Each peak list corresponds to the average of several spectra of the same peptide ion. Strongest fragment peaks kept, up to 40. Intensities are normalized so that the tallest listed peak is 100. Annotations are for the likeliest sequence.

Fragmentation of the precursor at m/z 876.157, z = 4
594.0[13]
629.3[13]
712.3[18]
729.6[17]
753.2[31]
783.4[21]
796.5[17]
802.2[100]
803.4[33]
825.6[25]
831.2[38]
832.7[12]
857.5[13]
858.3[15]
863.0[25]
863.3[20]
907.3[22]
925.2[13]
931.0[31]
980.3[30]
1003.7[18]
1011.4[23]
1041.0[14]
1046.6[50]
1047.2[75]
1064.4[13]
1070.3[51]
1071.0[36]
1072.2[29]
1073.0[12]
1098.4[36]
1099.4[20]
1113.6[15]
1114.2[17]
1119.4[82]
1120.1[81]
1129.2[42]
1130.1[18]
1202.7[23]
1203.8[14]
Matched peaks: 712.3 [y6] | 783.4 [y7 +A] | 1011.4 [y9 +NN] | 1098.4 [y10 +S] | 594.0 [b11++] | 629.3 [b12++ +A] | 729.6 [b14++ +TV] | 1129.2 [b21++] | 753.2 [b21+++] | 1202.7 [b22++ +F] | 802.2 [b22+++] | 831.2 [b23+++ +S] | 907.3 [b25+++ +NN] | 931.0 [b26+++ +A] | 1003.7 [b28+++ +M[Oxidation]A] | 1046.6 [b29+++ +E] | 1070.3 [b30+++ +A] | 1119.4 [b31+++ +F] | 1120.1 [b21-H2O++] | 1099.4 [y10 isotope]
What it could be:
- AKDEADEKDAIATVNKQEDANFSNNAM[Oxidation]AEAFK	0.90
Modified residues: oxidation on M27
Share of listed intensity explained: 62%
Protein match: Small ribosomal subunit protein bS1 (rpsA, P0AG67)
Protein positions: 521-552
Residues the ladder does not order: A1-I11, T13-V14, N15-N21, M27-A28

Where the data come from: Biological source: Escherichia coli. Fragmentation was carried out by CID. MS2 resolution: low (0.5 m/z tolerance).